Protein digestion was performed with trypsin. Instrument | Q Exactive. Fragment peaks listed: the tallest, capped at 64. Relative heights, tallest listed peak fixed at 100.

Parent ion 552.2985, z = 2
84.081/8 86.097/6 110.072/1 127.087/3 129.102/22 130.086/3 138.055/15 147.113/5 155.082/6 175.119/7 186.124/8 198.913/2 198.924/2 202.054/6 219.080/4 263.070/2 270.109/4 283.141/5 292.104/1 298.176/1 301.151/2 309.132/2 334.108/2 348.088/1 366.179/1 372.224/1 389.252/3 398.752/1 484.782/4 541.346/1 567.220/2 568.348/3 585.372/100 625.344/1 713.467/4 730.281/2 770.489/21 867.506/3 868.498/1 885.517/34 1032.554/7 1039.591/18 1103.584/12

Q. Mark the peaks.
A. {"84.081": "Imm-K-NH3", "86.097": "Imm-L/I", "155.082": "b2-CH4SO+", "175.119": "y1+", "186.124": "int(GK)", "219.080": "b2+", "263.070": "int(M[Oxidation]D)", "270.109": "b3-CH4SO+", "298.176": "int(PVT)", "301.151": "int(DGK)", "334.108": "b3+", "372.224": "y3-NH3+", "389.252": "y3+", "568.348": "y5-NH3+", "585.372": "y5+", "713.467": "y6+", "770.489": "y7+", "867.506": "y8-H2O+", "868.498": "y8-NH3+", "885.517": "y8+", "1032.554": "y9+", "1103.584": "precursor+"}

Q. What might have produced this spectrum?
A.
- AM[Oxidation]DGKPVTIR | 99%

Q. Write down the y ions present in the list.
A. y1, y3, y5, y6, y7, y8 and y9.

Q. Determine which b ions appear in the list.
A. b2 and b3.

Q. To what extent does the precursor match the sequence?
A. Computed m/z 552.2975, giving +1.8 ppm error.